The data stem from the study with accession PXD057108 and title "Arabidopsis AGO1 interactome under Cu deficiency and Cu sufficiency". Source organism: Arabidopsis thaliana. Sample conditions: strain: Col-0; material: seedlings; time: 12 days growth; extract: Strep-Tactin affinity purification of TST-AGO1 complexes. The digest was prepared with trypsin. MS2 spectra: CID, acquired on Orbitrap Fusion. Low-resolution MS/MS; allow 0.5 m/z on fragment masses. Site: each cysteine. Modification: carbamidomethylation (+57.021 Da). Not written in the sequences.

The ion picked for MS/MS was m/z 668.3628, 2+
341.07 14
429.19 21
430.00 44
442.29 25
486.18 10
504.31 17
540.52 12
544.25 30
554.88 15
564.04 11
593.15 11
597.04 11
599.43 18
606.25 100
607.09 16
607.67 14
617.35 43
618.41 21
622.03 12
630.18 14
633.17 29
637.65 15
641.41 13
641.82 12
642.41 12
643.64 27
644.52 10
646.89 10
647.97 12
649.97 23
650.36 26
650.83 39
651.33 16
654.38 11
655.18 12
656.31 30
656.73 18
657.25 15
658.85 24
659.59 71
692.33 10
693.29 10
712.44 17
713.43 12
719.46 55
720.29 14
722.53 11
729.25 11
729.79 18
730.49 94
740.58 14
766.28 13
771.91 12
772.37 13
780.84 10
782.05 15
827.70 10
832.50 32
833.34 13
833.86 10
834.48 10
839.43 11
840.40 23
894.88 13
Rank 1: ATFALLLPAMCK
Conf.: strong, 90%
Modified residues: only the fixed ones
Error: +1.5 ppm
Share of listed intensity explained: 38%
Backbone bonds with an ion: 3 of 11
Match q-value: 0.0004
Annotation:
- b_5, 504.31
- b_6-H2O, 599.43
- y_5, 606.25
- y_5 13C, 607.09
- b_6, 617.35
- b_6 13C, 618.41
- precursor-H2O++, 659.59
- b_7-H2O, 712.44
- y_6, 719.46
- y_6 13C, 720.29
- b_7, 730.49
- y_7, 832.50
- y_7 13C, 833.34